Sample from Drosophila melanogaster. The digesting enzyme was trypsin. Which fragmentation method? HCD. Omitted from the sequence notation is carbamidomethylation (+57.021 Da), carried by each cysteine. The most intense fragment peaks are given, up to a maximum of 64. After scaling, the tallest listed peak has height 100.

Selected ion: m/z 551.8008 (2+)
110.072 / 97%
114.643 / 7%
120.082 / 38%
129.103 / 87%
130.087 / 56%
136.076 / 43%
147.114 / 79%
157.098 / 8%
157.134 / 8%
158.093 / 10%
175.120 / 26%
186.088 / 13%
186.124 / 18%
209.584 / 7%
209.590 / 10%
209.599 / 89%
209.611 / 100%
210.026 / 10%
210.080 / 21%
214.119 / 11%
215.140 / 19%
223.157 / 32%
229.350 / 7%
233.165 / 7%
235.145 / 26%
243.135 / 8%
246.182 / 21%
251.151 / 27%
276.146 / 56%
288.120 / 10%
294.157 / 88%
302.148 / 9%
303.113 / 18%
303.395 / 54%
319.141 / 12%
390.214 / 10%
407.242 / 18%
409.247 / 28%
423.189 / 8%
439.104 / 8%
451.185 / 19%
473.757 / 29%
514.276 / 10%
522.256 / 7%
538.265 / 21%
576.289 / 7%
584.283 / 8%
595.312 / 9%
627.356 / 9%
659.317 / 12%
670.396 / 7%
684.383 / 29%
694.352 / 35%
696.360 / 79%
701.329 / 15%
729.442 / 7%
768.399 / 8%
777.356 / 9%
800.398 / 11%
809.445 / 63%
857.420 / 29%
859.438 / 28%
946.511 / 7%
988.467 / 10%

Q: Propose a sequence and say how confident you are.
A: GVHITADYVK, probability 0.99

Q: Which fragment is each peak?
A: imm(H) 110.072 | a2 129.103 | y1-17 130.087 | imm(Y) 136.076 | y1 147.114 | b2 157.098 | int(IT) 215.140 | int(HI-28) 223.157 | y2 246.182 | int(HI) 251.151 | b3-18 276.146 | int(TAD) 288.120 | b3 294.157 | b4 407.242 | y3 409.247 | int(TADY) 451.185 | y8^2 473.757 | y5 595.312 | b7 694.352 | y6 696.360 | y7 809.445 | b8 857.420 | y8 946.511

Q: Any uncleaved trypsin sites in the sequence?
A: Missed sites: 0.